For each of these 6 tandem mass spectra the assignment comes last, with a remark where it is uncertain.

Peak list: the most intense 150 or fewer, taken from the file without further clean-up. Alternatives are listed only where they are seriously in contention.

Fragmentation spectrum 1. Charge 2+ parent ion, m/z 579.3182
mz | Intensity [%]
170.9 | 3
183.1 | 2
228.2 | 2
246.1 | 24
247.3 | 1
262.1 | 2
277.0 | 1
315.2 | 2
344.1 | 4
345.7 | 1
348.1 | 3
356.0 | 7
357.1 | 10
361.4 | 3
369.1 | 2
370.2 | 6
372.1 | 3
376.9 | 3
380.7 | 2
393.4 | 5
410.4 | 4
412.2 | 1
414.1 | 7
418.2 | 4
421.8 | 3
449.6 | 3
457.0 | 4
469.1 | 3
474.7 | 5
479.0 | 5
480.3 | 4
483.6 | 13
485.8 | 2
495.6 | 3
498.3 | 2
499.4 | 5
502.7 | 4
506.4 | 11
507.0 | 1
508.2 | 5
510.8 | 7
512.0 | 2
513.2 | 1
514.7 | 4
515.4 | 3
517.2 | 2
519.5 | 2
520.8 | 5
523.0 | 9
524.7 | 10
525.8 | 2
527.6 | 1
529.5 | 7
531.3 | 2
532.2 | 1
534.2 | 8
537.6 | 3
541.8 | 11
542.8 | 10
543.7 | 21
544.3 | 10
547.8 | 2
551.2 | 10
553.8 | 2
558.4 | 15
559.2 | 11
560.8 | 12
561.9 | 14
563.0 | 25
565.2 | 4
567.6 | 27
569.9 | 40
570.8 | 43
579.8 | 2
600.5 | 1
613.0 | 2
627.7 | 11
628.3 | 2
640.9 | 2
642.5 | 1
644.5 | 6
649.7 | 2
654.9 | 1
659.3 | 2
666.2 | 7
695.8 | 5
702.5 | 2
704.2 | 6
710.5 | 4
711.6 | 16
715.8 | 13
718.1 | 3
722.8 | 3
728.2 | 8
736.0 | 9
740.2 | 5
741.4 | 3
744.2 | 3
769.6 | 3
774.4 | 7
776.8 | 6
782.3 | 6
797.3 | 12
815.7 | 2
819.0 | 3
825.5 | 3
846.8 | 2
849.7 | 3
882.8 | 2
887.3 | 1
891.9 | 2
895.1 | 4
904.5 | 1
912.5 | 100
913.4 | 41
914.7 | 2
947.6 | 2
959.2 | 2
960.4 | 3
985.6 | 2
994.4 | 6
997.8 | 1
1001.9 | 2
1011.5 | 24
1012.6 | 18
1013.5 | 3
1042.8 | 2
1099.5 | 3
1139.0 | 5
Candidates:
  RVENQLGDVK (70%)
Matched peaks: 246.1 = y2, 357.1 = a3, 418.2 = y4, 499.4 = b4, 506.4 = b9++, 531.3 = y5, 570.8 = parent-H2O++, 797.3 = b7, 912.5 = b8, 913.4 = b8 isotope, 1011.5 = b9, 1012.6 = b9 isotope

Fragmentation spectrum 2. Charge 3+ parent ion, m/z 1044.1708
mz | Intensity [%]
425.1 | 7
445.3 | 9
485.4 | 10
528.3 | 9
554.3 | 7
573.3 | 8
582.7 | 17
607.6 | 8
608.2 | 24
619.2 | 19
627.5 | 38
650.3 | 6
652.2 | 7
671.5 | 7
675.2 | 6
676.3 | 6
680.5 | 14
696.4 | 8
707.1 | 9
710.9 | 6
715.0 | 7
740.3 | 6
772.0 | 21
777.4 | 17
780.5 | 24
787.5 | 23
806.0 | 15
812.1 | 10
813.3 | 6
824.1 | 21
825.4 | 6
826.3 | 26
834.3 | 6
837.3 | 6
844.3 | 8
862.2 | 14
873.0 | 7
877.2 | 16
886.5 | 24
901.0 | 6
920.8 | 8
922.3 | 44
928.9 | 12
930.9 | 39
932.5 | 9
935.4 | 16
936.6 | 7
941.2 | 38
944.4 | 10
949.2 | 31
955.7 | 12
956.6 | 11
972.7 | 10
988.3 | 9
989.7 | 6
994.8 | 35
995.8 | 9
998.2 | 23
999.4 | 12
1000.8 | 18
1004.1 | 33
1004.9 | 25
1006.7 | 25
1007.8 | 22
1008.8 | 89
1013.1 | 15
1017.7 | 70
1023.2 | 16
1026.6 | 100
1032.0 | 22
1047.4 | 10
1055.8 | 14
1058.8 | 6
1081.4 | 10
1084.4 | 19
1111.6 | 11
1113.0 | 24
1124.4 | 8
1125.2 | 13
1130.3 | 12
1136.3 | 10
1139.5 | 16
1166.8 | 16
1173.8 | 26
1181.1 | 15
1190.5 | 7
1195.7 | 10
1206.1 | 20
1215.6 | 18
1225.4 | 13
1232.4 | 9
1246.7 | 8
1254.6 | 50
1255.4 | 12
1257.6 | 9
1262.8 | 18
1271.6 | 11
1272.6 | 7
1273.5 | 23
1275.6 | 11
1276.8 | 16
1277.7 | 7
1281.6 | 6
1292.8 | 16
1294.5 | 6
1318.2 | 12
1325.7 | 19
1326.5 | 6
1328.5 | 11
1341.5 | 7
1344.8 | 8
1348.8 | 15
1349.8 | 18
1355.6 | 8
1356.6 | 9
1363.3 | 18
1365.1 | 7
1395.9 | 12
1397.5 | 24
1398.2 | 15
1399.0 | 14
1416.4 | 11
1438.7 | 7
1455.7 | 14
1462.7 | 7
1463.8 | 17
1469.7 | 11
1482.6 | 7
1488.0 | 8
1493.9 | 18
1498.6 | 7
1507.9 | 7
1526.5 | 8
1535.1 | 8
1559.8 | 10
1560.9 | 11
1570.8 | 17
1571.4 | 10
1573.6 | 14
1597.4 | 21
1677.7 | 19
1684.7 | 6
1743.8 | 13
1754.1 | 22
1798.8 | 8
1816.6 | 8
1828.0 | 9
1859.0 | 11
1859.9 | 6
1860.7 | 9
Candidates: no peptide assigned

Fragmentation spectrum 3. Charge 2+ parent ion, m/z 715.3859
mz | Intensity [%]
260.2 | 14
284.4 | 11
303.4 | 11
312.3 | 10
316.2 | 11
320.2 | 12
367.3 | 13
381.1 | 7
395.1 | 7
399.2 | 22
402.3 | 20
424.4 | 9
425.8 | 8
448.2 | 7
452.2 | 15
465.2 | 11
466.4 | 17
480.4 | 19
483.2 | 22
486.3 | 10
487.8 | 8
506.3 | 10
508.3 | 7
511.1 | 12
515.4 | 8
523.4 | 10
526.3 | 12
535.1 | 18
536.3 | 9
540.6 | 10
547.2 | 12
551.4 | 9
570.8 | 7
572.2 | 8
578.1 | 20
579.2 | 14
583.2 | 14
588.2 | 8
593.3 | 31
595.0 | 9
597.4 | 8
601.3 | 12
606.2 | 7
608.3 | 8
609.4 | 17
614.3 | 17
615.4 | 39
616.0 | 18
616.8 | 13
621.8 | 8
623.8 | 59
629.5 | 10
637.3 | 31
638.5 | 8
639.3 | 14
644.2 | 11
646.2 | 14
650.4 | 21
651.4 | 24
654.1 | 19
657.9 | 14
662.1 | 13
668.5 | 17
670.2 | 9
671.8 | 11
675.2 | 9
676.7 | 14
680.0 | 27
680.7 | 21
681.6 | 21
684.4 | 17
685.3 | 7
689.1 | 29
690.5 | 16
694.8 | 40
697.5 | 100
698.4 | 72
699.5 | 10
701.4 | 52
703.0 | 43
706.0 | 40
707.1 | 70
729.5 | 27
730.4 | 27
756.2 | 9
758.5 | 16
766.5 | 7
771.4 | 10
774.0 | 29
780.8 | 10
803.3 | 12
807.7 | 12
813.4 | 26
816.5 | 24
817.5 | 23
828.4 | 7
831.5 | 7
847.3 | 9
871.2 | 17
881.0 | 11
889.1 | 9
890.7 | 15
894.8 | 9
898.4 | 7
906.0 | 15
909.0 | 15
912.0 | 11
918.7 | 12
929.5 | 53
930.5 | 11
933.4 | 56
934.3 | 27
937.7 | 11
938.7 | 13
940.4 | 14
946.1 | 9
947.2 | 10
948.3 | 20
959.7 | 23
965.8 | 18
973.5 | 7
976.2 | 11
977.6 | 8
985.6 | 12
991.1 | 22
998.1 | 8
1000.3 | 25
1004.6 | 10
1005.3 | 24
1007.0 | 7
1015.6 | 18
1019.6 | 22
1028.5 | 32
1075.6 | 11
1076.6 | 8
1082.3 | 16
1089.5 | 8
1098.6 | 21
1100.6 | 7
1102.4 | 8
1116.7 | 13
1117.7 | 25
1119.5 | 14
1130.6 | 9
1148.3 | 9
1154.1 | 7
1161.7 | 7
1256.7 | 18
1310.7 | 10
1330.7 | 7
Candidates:
  NSISVLSPESIAGR (60%)
Matched peaks: 399.2 = y4-NH3, 402.3 = b4, 483.2 = b5-H2O, 597.4 = b6-NH3, 614.3 = b6, 701.4 = b7, 706.0 = parent-H2O++, 729.5 = y7, 816.5 = y8, 929.5 = y9, 930.5 = y9 isotope, 1028.5 = y10, 1098.6 = y11-NH3

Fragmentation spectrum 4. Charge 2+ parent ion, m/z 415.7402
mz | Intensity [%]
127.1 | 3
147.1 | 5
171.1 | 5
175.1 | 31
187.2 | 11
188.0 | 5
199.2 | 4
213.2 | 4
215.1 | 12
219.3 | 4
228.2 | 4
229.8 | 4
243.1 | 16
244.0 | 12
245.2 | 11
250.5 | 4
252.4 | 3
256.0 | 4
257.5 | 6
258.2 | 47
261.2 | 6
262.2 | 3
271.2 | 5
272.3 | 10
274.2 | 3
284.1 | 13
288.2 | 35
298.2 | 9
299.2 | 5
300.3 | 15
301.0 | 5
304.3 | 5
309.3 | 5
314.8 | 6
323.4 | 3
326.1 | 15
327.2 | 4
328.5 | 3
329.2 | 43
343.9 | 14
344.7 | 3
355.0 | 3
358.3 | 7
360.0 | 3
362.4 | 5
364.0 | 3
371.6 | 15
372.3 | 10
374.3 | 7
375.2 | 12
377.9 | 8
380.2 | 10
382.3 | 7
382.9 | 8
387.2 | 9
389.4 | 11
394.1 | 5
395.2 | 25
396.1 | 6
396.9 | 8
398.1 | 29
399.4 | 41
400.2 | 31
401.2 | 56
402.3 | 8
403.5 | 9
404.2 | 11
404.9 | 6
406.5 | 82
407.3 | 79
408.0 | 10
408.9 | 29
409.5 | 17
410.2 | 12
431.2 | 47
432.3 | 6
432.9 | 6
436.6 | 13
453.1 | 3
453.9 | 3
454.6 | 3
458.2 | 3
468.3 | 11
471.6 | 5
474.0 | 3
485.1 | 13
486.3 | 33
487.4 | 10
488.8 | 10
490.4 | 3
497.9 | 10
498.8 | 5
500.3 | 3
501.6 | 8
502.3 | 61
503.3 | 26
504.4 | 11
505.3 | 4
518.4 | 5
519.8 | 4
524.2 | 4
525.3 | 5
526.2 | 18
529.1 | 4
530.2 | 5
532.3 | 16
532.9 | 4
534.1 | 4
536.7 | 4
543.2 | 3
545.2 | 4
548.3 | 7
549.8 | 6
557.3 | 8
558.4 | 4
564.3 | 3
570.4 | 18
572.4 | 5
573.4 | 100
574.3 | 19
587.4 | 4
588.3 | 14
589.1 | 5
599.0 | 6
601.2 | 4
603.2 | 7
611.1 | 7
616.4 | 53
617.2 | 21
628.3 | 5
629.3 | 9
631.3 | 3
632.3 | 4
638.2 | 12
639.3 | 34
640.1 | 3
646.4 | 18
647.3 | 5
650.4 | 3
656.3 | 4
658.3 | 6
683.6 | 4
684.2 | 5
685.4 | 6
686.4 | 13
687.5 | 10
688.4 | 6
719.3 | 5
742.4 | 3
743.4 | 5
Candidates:
  SGLAAGLNK (99%)
Formula: C35H63N11O12; Precursor error: +0.1 ppm; Bond coverage: 8 of 8; Residues whose order the peaks leave open: none
Matched peaks: 147.1 = y1, 258.2 = b3, 261.2 = y2, 329.2 = b4, 343.9 = y7++, 372.3 = y8++ or a5, 374.3 = y3, 382.3 = b5-H2O, 406.5 = parent-H2O++, 431.2 = y4, 432.3 = y4 isotope, 502.3 = y5, 503.3 = y5 isotope, 570.4 = b7, 573.4 = y6, 574.3 = y6 isotope, 686.4 = y7, 743.4 = y8

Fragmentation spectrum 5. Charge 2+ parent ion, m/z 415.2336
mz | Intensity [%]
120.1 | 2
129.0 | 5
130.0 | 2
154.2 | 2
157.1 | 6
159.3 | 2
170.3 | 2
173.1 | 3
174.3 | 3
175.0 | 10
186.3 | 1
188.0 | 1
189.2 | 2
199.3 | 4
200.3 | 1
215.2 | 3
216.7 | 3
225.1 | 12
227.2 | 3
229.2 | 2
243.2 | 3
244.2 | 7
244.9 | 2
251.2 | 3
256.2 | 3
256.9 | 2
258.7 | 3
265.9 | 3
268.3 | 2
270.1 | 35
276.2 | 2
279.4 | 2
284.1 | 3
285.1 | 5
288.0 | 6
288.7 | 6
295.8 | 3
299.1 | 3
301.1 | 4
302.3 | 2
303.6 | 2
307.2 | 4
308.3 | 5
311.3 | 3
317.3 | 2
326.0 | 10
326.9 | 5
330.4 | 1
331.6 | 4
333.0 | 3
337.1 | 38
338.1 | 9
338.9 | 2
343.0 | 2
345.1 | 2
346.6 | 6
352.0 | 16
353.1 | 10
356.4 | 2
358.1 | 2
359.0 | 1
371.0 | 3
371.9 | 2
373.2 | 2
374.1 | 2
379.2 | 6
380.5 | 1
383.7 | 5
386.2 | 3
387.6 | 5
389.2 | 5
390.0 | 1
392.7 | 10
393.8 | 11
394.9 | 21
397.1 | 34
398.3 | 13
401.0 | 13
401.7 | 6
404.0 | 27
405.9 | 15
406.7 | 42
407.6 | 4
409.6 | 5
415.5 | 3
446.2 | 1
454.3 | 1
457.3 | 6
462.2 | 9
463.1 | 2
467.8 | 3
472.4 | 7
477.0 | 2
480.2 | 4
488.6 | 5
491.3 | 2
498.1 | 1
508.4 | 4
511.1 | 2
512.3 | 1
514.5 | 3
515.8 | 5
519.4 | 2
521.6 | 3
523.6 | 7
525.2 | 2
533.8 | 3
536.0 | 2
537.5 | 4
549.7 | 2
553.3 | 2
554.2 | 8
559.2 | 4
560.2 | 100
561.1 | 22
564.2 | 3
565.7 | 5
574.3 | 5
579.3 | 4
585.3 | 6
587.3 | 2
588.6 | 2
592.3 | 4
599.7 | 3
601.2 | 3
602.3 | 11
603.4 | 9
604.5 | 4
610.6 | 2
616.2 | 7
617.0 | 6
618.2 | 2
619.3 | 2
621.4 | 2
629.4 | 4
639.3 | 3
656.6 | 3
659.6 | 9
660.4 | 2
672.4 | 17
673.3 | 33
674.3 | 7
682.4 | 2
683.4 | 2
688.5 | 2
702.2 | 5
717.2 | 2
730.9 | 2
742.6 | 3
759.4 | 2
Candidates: not identified

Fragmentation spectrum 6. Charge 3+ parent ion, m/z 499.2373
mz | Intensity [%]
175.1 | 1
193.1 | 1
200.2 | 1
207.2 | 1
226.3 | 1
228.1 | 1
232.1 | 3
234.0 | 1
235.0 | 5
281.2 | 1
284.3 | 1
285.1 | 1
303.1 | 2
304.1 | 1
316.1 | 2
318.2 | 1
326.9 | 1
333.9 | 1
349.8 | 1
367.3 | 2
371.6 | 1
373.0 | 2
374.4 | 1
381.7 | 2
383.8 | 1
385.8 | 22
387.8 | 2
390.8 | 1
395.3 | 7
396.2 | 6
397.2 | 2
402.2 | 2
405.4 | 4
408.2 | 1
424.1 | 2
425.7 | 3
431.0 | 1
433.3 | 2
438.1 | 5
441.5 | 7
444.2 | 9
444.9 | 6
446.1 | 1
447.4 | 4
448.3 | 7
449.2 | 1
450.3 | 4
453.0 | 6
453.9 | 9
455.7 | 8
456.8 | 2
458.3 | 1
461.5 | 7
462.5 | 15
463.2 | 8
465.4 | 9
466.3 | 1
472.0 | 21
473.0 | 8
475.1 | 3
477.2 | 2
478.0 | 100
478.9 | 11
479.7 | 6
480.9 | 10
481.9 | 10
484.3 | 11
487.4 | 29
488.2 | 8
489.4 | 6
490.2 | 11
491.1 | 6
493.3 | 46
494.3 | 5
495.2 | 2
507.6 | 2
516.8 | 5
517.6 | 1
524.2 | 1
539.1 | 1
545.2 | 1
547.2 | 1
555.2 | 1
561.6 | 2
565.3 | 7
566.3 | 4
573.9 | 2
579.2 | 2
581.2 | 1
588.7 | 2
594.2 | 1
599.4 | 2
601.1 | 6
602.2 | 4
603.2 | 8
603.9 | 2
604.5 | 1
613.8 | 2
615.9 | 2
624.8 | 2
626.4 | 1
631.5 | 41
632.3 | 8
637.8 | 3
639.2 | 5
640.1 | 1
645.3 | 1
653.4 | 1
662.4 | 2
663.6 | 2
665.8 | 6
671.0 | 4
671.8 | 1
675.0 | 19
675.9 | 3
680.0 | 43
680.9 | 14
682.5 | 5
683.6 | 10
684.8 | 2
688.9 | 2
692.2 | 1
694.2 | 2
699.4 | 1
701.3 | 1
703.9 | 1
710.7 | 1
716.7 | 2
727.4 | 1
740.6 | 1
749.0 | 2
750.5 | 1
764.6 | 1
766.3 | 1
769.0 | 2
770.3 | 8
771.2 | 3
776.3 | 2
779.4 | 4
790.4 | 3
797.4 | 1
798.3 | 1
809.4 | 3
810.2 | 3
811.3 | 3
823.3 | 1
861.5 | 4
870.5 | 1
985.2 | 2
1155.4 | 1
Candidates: no peptide assigned

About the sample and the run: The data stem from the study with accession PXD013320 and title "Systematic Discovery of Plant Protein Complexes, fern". The sample was taken from Ceratopteris richardii. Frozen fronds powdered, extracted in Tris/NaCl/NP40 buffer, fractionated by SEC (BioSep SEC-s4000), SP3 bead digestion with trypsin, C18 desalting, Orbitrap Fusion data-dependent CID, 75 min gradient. The peptides result from digestion with trypsin. The mass spectrometer was Orbitrap Fusion. Fragment tolerance: 0.5 m/z.